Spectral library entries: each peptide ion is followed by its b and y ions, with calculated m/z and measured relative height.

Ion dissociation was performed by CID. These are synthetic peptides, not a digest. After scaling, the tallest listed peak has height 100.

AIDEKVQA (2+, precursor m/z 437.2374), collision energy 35
185.128 | 29 <b2+>
218.114 | 2 <y2+>
300.155 | 5 <b3+>
317.182 | 1 <y3+>
345.177 | 2 <y6++>
392.714 | 25 <b7++>
401.719 | 3 <y7++>
429.198 | 15 <b4+>
445.277 | 3 <y4+>
557.293 | 2 <b5+>
574.320 | 8 <y5+>
656.361 | 5 <b6+>
689.346 | 100 <y6+>
784.420 | 4 <b7+>

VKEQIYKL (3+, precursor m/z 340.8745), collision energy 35
132.102 | 1 <y1+>
212.134 | 2 <y3++>
228.171 | 3 <b2+>
243.140 | 2 <b4++>
260.197 | 4 <y2+>
268.676 | 9 <y4++>
299.682 | 5 <b5++>
332.705 | 5 <y5++>
397.226 | 4 <y6++>
423.260 | 38 <y3+>
461.274 | 100 <y7++>
485.272 | 8 <b4+>
536.344 | 5 <y4+>

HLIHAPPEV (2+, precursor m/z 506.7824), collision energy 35
251.150 | 15 <b2+>
286.669 | 1 <b5++>
325.169 | 2 <y6++>
335.195 | 12 <b6++>
344.182 | 18 <y3+>
364.234 | 4 <b3+>
383.722 | 8 <b7++>
441.234 | 100 <y4+>
448.243 | 97 <b8++>
501.293 | 3 <b4+>
512.271 | 3 <y5+>
572.330 | 70 <b5+>
649.330 | 3 <y6+>
669.383 | 10 <b6+>
762.414 | 16 <y7+>
875.499 | 5 <y8+>
895.478 | 4 <b8+>

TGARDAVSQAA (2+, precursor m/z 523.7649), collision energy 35
161.092 | 2 <y2+>
286.643 | 5 <b6++>
289.151 | 3 <y3+>
336.177 | 1 <b7++>
376.183 | 25 <y4+>
386.215 | 4 <b4+>
443.723 | 30 <b9++>
444.730 | 3 <y9++>
475.251 | 4 <y5+>
479.241 | 100 <b10++>
501.242 | 6 <b5+>
572.279 | 4 <b6+>
661.315 | 3 <y7+>
671.347 | 52 <b7+>
758.379 | 9 <b8+>
817.416 | 1 <y8+>
886.438 | 18 <b9+>

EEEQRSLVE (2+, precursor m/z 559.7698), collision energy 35
247.129 | 53 <y2+>
259.092 | 7 <b2+>
360.213 | 3 <y3+>
388.135 | 4 <b3+>
430.727 | 4 <y7++>
436.709 | 12 <b7++>
447.245 | 8 <y4+>
486.243 | 100 <b8++>
495.249 | 33 <y8++>
516.194 | 3 <b4+>
603.346 | 14 <y5+>
672.295 | 9 <b5+>
731.405 | 9 <y6+>
759.327 | 5 <b6+>
860.447 | 12 <y7+>
872.411 | 57 <b7+>
971.479 | 46 <b8+>

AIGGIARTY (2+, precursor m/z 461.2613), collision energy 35
182.081 | 8 <y1+>
185.128 | 23 <b2+>
242.150 | 4 <b3+>
283.129 | 7 <y2+>
299.171 | 13 <b4+>
369.201 | 8 <y7++>
370.724 | 4 <b8++>
412.255 | 32 <b5+>
425.743 | 4 <y8++>
439.230 | 12 <y3+>
483.293 | 4 <b6+>
510.267 | 63 <y4+>
623.351 | 8 <y5+>
639.394 | 8 <b7+>
680.373 | 7 <y6+>
737.394 | 100 <y7+>
740.441 | 11 <b8+>

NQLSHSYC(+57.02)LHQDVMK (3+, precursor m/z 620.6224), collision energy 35
243.109 | 8 <b2+>
278.153 | 3 <y2+>
356.193 | 5 <b3+>
377.222 | 7 <y3+>
379.187 | 4 <y6++>
435.729 | 2 <y7++>
443.225 | 1 <b4+>
492.249 | 3 <y4+>
495.709 | 3 <b8++>
515.744 | 5 <y8++>
552.251 | 2 <b9++>
580.284 | 6 <b5+>
597.276 | 6 <y9++>
640.792 | 8 <y10++>
667.316 | 2 <b6+>
684.809 | 4 <b11++>
709.321 | 20 <y11++>
742.323 | 22 <b12++>
752.837 | 57 <y12++>
757.366 | 14 <y6+>
791.857 | 19 <b13++>
809.379 | 100 <y13++>
830.379 | 2 <b7+>
857.377 | 20 <b14++>
870.450 | 4 <y7+>
873.409 | 2 <y14++>
990.410 | 3 <b8+>
1030.481 | 2 <y8+>
1103.494 | 3 <b9+>
1193.544 | 1 <y9+>
1280.576 | 2 <y10+>